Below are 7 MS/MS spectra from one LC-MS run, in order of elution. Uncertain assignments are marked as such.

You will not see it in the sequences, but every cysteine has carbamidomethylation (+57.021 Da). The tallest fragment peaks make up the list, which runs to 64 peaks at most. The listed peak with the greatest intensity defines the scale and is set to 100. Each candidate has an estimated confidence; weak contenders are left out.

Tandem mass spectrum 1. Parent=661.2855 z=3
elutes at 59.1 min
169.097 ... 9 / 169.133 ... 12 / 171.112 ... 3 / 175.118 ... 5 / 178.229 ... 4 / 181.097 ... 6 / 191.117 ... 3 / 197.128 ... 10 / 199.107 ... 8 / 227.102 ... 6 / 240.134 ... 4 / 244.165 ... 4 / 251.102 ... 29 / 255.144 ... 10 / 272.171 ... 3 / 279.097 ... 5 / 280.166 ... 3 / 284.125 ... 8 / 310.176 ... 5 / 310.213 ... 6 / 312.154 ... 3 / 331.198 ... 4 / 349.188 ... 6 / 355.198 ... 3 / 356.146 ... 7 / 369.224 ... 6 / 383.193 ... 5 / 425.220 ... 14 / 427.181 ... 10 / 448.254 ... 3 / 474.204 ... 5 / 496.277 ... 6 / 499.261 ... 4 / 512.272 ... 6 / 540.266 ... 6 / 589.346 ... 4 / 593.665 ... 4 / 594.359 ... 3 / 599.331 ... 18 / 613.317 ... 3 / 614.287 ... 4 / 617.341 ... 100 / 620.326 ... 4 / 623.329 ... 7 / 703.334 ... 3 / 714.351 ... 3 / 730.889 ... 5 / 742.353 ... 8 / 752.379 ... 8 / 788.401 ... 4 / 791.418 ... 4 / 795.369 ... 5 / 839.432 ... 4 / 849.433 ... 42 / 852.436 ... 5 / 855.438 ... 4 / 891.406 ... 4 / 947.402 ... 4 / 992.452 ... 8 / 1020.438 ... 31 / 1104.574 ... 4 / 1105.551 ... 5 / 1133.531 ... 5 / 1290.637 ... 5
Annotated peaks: 175.118 (y1 +R); 272.171 (y2 +P); 369.224 (y3 +P); 947.402 (y8); 474.204 (y8^2+); 255.144 (y2-NH3); 623.329 (y6-H3PO4); 425.220 (y8-H3PO4^2+); 540.266 (y10-H3PO4^2+); 284.125 (internal PEG); 356.146 (internal EPE)
Candidates, best first: {"MSLQVMDTEPEGQS(ph)PPR": "90%"}
Mass error: +1.2 ppm; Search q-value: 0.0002

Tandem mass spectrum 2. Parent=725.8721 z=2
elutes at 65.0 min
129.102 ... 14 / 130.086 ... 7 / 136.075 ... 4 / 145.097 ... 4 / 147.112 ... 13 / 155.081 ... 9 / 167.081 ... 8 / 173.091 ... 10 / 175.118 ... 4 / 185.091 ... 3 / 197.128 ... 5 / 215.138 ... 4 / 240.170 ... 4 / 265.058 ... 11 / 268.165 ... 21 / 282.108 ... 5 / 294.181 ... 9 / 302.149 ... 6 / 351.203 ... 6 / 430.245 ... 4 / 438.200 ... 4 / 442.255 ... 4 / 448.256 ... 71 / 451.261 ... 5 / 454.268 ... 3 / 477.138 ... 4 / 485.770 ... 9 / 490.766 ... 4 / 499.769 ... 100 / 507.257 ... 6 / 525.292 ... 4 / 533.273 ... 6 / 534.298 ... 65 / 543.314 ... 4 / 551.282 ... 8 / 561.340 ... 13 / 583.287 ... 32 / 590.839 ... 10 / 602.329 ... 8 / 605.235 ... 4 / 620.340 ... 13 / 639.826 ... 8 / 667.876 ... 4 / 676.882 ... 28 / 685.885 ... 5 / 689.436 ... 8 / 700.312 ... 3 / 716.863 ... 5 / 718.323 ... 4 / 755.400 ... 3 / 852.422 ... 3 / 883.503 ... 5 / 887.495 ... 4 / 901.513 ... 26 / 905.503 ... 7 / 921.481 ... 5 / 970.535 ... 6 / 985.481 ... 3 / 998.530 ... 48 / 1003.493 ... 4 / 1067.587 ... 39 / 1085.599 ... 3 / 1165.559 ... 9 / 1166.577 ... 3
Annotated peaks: 147.112 (y1 +K); 294.181 (y2 +F); 351.203 (y3 +G); 448.256 (y4 +P); 561.340 (y5 +L); 689.436 (y6 +K); 901.513 (y8 +PD); 451.261 (y8^2+); 1165.559 (y10 +PS(ph)); 583.287 (y10^2+); 639.826 (y11^2+ +L); 173.091 (b2 +AT); 1003.493 (b9); 129.102 (y1-H2O); 130.086 (y1-NH3); 430.245 (y4-H2O); 883.503 (y8-H2O); 442.255 (y8-H2O^2+); 970.535 (y9-H3PO4); 485.770 (y9-H3PO4^2+); 1067.587 (y10-H3PO4); 534.298 (y10-H3PO4^2+); 590.839 (y11-H3PO4^2+); 155.081 (b2-H2O); 268.165 (b3-H2O); 905.503 (b9-H3PO4); 985.481 (b9-H2O); 145.097 (a2); 676.882 (precursor-H3PO4^2+); 716.863 (precursor-H2O^2+); 197.128 (internal TL-H2O); 215.138 (internal TL); 265.058 (internal PS(ph)); 302.149 (internal PGF); 454.268 (internal PDKL); 477.138 (internal PS(ph)PD); 605.235 (internal PS(ph)PDK)
Candidates, best first: {"ATLPS(ph)PDKLPGFK": "99%"}
Mass error: +1.9 ppm; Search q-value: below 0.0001

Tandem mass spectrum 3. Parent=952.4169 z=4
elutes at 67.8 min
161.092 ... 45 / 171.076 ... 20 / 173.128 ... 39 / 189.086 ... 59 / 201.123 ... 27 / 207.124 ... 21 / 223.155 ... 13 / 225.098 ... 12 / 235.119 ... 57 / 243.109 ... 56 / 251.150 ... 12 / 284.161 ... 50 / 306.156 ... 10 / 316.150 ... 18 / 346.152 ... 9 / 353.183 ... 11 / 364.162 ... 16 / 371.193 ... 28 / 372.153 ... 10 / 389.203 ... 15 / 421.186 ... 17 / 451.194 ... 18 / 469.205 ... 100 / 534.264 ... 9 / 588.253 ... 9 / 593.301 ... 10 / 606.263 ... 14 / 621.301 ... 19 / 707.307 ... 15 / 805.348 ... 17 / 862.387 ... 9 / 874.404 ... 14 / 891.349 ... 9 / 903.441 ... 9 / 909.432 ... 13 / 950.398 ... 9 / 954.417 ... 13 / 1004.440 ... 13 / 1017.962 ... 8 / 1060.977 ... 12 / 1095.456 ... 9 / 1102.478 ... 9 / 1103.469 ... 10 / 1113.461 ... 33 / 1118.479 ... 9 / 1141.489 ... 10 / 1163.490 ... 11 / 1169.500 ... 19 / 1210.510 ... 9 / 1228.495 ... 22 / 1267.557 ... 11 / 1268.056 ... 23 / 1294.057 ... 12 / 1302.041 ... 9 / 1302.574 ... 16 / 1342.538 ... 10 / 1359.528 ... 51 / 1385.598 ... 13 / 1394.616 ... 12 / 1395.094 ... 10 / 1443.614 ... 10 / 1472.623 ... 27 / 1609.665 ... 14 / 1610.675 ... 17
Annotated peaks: 243.109 (y2 +HS); 372.153 (y3 +E); 469.205 (y4 +P); 606.263 (y5 +H); 707.307 (y6 +T); 950.398 (y8 +NE); 1113.461 (y9 +Y); 1228.495 (y10 +D); 1359.528 (y11 +M); 1472.623 (y12 +I); 1609.665 (y13 +H); 805.348 (y13^2+); 954.417 (y16^2+ +GQL); 1060.977 (y18^2+ +NV); 1118.479 (y19^2+ +D); 1267.557 (y22^2+ +PNS); 189.086 (b2 +TS); 389.203 (b4 +LS); 225.098 (y2-H2O); 451.194 (y4-H2O); 588.253 (y5-H2O); 1095.456 (y9-H2O); 1210.510 (y21-NH3^2+); 1342.538 (y23-NH3^2+); 171.076 (b2-H2O); 284.161 (b3-H2O); 371.193 (b4-H2O); 161.092 (a2); 173.128 (internal SL-CO); 201.123 (internal SL); 207.124 (internal PH-CO); 223.155 (internal LH-CO); 235.119 (internal PH); 251.150 (internal LH); 306.156 (internal APH); 316.150 (internal SLD); 346.152 (internal HPE-H2O); 364.162 (internal HPE); 421.186 (internal DAPH); 1268.056 (y22^2+ isotope); 1610.675 (y13 isotope)
Candidates, best first: {"TSLSLDAPHPSS(ph)PNSDNVGQLHIMDYNETHPEHS": "75%", "TSLSLDAPHPS(ph)SPNSDNVGQLHIMDYNETHPEHS": "20%"}
Too few site-determining ions to place the modification firmly.

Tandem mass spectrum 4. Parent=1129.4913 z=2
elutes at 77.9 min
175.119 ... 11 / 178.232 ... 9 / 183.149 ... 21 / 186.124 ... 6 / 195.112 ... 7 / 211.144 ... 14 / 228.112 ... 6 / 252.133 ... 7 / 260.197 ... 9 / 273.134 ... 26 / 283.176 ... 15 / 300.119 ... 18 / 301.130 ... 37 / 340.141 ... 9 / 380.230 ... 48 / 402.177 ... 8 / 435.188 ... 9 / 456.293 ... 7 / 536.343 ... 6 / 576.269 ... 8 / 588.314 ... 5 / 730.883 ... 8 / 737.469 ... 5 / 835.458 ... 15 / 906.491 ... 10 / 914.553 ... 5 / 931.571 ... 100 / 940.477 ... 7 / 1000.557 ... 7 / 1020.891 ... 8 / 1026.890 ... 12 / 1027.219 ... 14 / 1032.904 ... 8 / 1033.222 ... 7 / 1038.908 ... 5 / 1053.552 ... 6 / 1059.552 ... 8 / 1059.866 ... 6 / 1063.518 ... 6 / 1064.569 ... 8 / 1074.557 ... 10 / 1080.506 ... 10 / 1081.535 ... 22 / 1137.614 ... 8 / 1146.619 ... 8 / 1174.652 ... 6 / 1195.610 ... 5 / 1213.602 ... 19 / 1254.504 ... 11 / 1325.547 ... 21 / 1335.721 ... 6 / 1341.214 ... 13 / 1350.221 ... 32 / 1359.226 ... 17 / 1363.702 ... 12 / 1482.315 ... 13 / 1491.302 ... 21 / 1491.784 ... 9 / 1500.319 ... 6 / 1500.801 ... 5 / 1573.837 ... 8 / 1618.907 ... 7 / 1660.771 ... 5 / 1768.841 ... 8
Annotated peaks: 260.197 (y2 +IK); 536.343 (y4 +YI); 835.458 (y7 +PSD); 906.491 (y8 +A); 301.130 (b2 +HY); 402.177 (b3 +T); 1254.504 (b11-H3PO4); 1325.547 (b12-H3PO4); 273.134 (a2); 1080.506 (precursor-H3PO4^2+)
Candidates, best first: {"HYTVGS(ph)YDSFDAPSDYIIK": "50%", "HYTVGSYDS(ph)FDAPSDYIIK": "35%"}
Too few site-determining ions to place the modification firmly.

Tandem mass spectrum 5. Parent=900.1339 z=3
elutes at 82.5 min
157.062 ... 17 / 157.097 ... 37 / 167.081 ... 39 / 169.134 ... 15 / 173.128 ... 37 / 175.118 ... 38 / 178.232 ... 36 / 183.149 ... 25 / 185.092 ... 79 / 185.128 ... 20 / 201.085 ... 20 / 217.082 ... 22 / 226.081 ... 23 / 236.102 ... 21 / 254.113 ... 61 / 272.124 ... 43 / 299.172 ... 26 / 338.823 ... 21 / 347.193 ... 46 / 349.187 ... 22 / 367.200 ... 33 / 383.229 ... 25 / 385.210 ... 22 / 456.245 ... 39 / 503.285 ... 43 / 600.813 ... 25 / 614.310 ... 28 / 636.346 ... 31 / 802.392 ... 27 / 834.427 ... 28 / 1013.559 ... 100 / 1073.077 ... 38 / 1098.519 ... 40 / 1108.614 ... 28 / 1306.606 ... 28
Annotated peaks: 347.193 (y3 +AEK); 503.285 (y5 +GV); 1013.559 (y10); 185.092 (b2 +SP); 272.124 (b3 +S); 385.210 (b4 +L); 456.245 (b5 +A); 614.310 (y6-NH3); 1073.077 (y21-H3PO4^2+); 1108.614 (y22-H3PO4^2+); 167.081 (b2-H2O); 254.113 (b3-H2O); 367.200 (b4-H2O); 157.097 (a2); 185.128 (internal LA); 201.085 (internal EA); 383.229 (internal LAPT)
Candidates, best first: {"SPSLAPTQRLS(ph)PGEALPSVVQGVAEK": "85%", "SPSLAPT(ph)QRLSPGEALPSVVQGVAEK": "5%"}
Too few site-determining ions to place the modification firmly.
Mass error: +2.2 ppm

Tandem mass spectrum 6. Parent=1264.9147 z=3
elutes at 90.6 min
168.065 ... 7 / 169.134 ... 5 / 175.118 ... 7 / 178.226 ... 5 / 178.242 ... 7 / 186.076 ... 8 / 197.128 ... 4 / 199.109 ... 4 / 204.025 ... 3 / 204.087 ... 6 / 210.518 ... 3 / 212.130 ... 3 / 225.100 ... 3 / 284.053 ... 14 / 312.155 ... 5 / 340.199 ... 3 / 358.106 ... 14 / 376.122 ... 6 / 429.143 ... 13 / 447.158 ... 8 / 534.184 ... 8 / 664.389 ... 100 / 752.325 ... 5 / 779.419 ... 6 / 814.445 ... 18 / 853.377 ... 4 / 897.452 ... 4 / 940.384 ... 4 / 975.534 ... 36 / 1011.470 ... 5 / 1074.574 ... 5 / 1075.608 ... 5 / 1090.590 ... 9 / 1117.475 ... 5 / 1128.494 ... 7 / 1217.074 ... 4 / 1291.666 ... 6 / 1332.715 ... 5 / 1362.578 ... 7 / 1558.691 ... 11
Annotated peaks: 175.118 (y1 +R); 664.389 (y6); 779.419 (y7 +D); 975.534 (y9 +PV); 376.122 (b3 +(ac)-MDS); 447.158 (b4 +A); 534.184 (b5 +S); 1117.475 (b10); 358.106 (b3-H2O); 429.143 (b4-H2O); 169.134 (internal VP-CO); 197.128 (internal VP); 312.155 (internal DVP); 340.199 (internal PNK)
Candidates, best first: {"(ac)-MDSASQDINLNS(ph)PNKGVLSDFM(ox)TDVPVDPGVVHR": "25%", "(ac)-MDSASQDINLNSPNKGVLS(ph)DFM(ox)TDVPVDPGVVHR": "15%", "(ac)-MDSASQDINLNSPNKGVLSDFM(ox)T(ph)DVPVDPGVVHR": "15%"}
Too few site-determining ions to place the modification firmly.

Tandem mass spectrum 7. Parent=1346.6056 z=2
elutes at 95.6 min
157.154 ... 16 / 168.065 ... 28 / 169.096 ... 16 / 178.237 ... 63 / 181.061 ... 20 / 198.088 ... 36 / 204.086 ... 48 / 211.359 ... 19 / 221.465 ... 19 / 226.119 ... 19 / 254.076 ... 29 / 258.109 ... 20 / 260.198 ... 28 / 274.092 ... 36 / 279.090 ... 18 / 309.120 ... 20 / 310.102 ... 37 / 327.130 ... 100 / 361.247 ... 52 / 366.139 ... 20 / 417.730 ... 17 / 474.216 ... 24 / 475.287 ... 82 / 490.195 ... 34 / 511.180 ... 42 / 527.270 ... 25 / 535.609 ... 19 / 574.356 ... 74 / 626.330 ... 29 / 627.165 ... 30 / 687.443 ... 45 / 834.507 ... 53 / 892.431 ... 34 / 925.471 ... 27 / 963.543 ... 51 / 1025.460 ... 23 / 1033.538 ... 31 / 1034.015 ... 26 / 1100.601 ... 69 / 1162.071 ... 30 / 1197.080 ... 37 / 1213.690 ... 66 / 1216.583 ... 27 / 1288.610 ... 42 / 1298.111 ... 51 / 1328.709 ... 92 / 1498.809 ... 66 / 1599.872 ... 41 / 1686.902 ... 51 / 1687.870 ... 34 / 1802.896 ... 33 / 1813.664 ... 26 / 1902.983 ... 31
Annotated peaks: 260.198 (y2 +LK); 361.247 (y3 +T); 475.287 (y4 +N); 574.356 (y5 +V); 687.443 (y6 +L); 834.507 (y7 +F); 963.543 (y8 +E); 1100.601 (y9 +H); 1213.690 (y10 +L); 1328.709 (y11 +D); 1498.809 (y13 +GI); 1599.872 (y14 +T); 1686.902 (y15 +S); 1902.983 (y17 +TD); 1033.538 (y18^2+ +Y); 1162.071 (y20^2+ +QE); 627.165 (b5); 258.109 (internal QE)
Candidates, best first: {"DSS(ph)QEYTDSTGIDLHEFLVNTLK": "60%", "DS(ph)SQEYTDSTGIDLHEFLVNTLK": "40%"}
Too few site-determining ions to place the modification firmly.

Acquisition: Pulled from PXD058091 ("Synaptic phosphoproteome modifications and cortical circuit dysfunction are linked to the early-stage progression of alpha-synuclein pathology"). Taxon: Mus musculus. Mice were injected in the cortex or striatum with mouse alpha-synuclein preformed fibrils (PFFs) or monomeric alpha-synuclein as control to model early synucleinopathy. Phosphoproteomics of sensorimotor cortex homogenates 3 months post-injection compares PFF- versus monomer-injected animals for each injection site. Cortex homogenized in ammonium bicarbonate with inhibitors, acetone precipitated, reduced/alkylated (iodoethanol), barocycler trypsin digestion, C18 desalting, PolyMAC phosphopeptide enrichment; nanoLC C18 160-min gradient, Orbitrap Fusion Lumos DDA HCD. Sample conditions: strain: C57; material: sensorimotor cortex homogenate; treatment: alpha-synuclein preformed fibrils; time: 3 months post-injection; extract: phosphopeptide enrichment (PolyMAC). Digested with trypsin. Fragmentation by HCD; spectra measured on Orbitrap Fusion Lumos.